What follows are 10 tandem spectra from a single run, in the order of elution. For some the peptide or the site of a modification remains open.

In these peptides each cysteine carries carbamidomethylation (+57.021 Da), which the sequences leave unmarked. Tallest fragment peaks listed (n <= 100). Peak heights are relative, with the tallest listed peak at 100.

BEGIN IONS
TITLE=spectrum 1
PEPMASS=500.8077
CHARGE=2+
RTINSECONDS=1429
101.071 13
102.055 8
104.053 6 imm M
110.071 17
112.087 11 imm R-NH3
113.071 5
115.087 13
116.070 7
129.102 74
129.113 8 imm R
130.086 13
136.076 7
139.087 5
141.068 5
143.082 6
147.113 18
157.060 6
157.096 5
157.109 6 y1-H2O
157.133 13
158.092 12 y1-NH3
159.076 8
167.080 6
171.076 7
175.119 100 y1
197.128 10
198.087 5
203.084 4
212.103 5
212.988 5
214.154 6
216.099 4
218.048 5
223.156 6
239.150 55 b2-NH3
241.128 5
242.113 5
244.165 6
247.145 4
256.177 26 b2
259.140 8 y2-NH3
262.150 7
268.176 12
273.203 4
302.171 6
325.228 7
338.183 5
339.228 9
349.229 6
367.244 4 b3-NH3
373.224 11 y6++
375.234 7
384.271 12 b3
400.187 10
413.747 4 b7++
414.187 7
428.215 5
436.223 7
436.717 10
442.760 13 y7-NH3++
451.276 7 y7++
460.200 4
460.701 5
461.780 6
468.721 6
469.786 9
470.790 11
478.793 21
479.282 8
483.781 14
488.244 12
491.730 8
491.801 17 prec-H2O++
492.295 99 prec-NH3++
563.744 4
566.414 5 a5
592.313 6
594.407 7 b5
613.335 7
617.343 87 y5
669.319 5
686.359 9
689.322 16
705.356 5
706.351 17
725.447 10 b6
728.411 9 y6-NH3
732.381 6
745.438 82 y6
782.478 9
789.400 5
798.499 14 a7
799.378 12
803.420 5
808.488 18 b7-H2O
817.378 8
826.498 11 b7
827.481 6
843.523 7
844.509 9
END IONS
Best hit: VRKPLMTR
ID confidence: fairly high
Calculated mass: 999.6012 Da
Bonds covered: 6 of 7
Protein match: Flavin-containing monooxygenase 5 (Fmo5, P97872)

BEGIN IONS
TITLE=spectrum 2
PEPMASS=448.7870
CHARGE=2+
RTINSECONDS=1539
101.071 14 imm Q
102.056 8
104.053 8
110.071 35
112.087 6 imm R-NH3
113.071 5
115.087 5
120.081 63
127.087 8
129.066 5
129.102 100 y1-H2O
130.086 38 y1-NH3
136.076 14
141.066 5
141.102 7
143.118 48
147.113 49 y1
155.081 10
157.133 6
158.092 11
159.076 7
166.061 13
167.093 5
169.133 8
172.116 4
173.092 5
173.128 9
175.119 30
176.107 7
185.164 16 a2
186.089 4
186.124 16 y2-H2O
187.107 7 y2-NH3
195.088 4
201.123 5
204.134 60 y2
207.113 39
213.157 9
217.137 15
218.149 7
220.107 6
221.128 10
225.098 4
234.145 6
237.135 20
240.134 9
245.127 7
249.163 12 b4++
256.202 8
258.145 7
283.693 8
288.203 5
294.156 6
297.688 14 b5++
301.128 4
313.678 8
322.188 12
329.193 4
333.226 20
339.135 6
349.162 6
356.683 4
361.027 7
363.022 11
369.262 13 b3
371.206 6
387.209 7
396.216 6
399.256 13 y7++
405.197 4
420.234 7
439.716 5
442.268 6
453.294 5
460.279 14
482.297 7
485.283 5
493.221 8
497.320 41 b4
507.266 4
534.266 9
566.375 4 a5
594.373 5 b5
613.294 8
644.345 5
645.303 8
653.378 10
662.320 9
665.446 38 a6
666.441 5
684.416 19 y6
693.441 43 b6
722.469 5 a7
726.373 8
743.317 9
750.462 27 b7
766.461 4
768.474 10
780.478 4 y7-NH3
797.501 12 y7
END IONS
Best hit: VLRQPVGK
ID confidence: high
Calculated mass: 895.5603 Da
Bonds covered: 7 of 7
Protein match: Amine oxidase [flavin-containing] B (Maob, Q8BW75)

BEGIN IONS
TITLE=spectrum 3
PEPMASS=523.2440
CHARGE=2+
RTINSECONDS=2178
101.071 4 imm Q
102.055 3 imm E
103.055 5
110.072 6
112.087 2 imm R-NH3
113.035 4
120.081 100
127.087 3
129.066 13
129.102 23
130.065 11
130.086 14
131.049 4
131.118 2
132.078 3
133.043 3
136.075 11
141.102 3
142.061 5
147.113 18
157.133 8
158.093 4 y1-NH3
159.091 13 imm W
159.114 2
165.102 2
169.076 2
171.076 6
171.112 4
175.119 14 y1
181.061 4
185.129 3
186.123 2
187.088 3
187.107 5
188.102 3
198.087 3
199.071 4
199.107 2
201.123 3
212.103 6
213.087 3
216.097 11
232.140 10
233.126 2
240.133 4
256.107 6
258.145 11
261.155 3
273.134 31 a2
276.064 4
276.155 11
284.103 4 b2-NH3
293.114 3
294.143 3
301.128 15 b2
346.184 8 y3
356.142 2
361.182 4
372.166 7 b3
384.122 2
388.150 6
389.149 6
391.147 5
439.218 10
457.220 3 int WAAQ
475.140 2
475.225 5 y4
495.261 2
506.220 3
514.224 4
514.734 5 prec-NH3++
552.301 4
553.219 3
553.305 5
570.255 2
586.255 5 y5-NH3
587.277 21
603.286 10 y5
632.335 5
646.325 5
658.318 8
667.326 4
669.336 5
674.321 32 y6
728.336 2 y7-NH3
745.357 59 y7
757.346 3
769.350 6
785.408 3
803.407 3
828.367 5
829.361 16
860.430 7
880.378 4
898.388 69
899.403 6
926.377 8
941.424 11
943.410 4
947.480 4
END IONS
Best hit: NWAAQEGNR
ID confidence: high
Calculated mass: 1044.4737 Da
Bonds covered: 6 of 8
Protein match: Death domain-containing membrane protein NRADD (Nradd, Q8CJ26)

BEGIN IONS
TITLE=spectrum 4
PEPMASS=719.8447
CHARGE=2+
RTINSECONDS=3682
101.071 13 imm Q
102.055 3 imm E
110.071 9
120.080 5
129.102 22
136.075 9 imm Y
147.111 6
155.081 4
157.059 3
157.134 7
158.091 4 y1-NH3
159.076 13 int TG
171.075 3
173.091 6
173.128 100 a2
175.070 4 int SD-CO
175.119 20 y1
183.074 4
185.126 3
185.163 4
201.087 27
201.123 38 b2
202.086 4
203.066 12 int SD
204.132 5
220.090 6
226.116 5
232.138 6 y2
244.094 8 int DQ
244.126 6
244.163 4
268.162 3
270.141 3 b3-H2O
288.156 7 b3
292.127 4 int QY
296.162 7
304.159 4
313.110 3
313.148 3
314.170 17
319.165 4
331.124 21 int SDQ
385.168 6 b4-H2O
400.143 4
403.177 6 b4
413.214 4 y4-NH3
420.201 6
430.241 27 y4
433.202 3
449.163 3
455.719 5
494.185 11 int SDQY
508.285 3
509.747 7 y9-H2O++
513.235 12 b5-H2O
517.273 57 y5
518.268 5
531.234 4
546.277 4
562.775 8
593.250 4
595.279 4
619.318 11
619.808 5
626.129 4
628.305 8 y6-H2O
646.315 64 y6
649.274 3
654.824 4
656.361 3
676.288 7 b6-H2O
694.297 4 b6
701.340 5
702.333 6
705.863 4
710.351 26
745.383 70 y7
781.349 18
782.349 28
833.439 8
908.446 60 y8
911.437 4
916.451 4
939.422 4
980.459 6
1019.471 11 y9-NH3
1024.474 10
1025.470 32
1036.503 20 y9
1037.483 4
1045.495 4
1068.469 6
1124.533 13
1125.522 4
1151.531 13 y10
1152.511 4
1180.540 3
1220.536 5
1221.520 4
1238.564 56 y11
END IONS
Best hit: SISDQYVESPTGR
ID confidence: high
Calculated mass: 1437.6736 Da
Bonds covered: 10 of 12
Protein match: Sphingomyelin phosphodiesterase 4 (Smpd4, Q6ZPR5)

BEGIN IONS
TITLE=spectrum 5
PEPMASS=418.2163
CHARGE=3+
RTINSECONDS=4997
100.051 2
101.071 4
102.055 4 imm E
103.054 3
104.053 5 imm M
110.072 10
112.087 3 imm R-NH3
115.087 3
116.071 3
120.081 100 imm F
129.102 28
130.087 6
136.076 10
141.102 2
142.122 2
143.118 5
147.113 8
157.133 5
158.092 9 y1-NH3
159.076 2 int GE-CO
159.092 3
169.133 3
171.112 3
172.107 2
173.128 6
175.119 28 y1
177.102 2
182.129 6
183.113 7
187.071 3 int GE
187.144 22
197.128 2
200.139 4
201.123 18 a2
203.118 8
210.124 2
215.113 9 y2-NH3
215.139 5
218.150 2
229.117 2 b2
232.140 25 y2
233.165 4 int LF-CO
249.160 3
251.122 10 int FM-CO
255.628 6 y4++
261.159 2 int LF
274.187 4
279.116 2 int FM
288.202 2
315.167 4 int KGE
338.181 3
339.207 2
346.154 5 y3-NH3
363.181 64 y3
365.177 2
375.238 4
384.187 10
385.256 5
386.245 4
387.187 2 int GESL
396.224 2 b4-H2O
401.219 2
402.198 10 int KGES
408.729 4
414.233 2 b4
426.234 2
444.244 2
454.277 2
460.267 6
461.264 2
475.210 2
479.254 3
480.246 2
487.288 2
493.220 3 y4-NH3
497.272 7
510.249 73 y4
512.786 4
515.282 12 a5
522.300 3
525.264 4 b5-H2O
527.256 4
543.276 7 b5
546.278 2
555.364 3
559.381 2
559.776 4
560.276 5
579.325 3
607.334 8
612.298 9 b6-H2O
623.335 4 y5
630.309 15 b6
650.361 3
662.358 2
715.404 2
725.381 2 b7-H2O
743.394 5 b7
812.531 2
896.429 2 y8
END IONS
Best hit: DIKGESLFMGR
ID confidence: high
Calculated mass: 1251.6282 Da
Bonds covered: 9 of 10
Protein match: Tumor-associated calcium signal transducer 2 (Tacstd2, Q8BGV3)

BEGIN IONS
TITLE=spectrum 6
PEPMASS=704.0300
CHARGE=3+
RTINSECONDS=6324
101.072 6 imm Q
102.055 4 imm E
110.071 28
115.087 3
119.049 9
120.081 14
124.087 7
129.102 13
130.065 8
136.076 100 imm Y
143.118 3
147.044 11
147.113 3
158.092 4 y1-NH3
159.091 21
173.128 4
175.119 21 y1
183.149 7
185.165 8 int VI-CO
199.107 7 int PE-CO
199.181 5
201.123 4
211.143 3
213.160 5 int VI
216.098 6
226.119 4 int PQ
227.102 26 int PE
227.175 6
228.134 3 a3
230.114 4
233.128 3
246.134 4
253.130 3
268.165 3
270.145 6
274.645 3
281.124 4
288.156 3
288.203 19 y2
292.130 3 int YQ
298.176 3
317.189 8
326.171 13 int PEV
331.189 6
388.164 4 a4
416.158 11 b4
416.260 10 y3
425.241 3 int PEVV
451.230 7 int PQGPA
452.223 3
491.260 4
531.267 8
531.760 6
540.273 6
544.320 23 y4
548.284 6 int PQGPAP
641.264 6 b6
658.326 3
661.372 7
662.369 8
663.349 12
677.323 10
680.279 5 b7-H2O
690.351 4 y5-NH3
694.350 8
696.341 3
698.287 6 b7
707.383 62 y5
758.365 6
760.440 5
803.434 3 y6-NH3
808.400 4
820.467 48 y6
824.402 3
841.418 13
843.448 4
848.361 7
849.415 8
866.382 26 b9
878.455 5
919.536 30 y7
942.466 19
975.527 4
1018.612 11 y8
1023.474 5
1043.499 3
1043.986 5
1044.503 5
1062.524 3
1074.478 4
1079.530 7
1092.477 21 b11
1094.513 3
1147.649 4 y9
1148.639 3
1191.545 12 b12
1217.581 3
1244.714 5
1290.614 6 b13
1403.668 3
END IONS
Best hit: TGPCPQGPAPEVVIYQQLR
ID confidence: high
Calculated mass: 2109.0677 Da
Bonds covered: 13 of 18
Protein match: Prostaglandin reductase 1 (Ptgr1, Q91YR9)

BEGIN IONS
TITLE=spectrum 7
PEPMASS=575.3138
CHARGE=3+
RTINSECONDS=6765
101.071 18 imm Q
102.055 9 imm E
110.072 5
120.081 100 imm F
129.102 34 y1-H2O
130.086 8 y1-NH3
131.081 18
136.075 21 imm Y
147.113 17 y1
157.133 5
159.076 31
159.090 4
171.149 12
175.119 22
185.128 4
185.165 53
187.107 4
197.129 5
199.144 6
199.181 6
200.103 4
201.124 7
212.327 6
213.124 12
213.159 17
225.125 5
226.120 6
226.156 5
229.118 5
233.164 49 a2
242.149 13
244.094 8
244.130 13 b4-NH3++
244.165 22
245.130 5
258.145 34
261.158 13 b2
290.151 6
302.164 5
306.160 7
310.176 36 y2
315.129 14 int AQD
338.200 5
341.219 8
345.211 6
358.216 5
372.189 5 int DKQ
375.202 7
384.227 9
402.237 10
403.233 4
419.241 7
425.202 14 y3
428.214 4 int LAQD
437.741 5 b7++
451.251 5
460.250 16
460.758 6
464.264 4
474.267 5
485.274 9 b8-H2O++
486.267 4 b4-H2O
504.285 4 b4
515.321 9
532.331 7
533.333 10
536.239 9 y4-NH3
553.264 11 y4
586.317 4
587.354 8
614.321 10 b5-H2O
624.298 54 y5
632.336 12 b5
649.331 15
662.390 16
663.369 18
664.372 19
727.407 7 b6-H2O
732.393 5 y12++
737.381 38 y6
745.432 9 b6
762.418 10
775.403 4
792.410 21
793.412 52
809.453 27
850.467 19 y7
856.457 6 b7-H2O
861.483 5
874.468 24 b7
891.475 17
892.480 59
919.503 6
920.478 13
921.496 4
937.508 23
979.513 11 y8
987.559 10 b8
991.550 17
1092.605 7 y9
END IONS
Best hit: FIDKQLELLAQDYK
ID confidence: high
Calculated mass: 1722.9192 Da
Bonds covered: 11 of 13
Protein match: Mitofusin-2 (Mfn2, Q80U63)
Likely interfering peptide: SAVVEMLIMR, charge 2, m/z 574.81; its peaks: b2 at 159.08, y1 at 175.12, b3 at 258.15, y2 at 306.16, y3 at 419.24, y4 at 532.33, y5 at 663.37, y6 at 792.41, y7 at 891.48

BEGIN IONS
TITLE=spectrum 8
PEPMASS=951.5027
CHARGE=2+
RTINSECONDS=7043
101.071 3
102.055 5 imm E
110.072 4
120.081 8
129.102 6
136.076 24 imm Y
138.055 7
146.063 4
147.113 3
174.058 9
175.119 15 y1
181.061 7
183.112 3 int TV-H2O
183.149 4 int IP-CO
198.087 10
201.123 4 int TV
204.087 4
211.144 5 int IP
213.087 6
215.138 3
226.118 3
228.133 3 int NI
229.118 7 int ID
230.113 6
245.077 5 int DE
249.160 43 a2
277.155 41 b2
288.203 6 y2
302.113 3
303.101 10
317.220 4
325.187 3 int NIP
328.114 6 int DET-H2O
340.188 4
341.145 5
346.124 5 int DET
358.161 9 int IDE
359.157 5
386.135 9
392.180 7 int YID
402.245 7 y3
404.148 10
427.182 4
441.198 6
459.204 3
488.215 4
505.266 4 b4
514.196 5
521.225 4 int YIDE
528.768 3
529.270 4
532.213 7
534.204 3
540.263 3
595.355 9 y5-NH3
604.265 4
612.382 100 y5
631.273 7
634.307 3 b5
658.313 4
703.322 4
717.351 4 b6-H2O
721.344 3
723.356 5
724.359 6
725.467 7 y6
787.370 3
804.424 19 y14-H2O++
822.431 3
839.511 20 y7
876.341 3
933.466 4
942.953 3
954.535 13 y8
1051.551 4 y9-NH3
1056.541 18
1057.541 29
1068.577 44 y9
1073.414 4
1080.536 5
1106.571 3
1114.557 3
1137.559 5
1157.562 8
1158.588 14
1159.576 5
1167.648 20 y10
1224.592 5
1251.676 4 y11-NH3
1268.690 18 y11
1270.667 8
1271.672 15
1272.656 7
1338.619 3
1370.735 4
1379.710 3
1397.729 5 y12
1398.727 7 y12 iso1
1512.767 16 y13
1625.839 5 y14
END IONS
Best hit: LYIDETVNDNIPLNLR
ID confidence: high
Calculated mass: 1900.9894 Da
Bonds covered: 13 of 15
Protein match: Fibrinogen beta chain (Fgb, Q8K0E8)

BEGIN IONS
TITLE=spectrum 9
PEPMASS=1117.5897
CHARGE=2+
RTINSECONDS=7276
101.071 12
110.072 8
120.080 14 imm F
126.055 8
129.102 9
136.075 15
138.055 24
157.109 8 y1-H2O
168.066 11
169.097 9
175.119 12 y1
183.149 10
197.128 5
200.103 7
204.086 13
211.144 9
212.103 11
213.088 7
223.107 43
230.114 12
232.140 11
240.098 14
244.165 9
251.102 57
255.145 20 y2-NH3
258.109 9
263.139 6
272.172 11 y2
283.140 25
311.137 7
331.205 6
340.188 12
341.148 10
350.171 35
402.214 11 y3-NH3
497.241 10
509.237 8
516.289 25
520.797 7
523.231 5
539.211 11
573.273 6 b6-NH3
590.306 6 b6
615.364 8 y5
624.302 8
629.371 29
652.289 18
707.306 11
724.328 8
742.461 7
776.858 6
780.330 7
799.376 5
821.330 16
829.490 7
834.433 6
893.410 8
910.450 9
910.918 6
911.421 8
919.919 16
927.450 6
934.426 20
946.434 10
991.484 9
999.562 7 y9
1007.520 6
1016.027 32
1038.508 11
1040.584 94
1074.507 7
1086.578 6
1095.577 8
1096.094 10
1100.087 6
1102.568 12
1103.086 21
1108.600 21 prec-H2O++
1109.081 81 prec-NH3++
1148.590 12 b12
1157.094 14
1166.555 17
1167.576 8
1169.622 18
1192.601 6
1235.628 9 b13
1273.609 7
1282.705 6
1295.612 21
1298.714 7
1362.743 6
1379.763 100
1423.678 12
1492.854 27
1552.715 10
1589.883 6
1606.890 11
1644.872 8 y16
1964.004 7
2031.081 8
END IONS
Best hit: RTFGGAPGFSLGSPLSSPVFPR
ID confidence: fairly high
Calculated mass: 2233.1644 Da
Bonds covered: 6 of 21
Protein match: Desmin (Des, P31001)

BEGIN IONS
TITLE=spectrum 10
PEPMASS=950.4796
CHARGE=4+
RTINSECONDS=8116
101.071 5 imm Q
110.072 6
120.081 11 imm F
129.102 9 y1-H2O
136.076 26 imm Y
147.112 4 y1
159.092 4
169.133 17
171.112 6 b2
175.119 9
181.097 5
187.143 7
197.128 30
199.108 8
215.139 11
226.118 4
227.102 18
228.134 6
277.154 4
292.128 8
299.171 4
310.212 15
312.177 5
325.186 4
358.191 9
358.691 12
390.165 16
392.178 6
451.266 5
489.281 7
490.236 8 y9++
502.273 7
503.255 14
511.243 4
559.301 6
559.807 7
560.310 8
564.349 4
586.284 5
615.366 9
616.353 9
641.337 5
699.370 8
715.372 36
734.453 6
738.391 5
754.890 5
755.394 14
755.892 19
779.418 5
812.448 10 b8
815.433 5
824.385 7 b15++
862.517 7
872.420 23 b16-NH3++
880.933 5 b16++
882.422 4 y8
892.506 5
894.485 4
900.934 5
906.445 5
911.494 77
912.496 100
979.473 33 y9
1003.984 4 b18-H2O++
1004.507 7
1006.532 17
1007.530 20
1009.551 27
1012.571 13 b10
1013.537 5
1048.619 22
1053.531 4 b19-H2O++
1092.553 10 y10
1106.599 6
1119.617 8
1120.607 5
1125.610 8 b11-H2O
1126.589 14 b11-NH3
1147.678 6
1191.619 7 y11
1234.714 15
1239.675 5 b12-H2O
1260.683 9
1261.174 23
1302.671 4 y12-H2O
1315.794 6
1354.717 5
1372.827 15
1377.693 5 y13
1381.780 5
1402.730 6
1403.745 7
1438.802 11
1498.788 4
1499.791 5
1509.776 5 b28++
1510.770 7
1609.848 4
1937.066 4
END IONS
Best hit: LGTIRPSSTVMNM[Oxidation]NEIYTVLGQGEVLPTAFEASEK
ID confidence: medium
Alternative assignments: LGTIRPSSTVM[Oxidation]NMNEIYTVLGQGEVLPTAFEASEK - very low
Localization is not certain.
Protein match: Tubulointerstitial nephritis antigen-like (Tinagl1, Q99JR5)

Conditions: The sample was obtained from Mus musculus. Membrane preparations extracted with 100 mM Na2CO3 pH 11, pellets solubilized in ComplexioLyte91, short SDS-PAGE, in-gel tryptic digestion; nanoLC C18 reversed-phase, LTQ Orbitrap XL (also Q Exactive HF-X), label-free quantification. The sample: genotype: wild type; material: bladder; extract: integral membrane fraction (carbonate-extracted); time: adult. The proteins were cleaved with trypsin.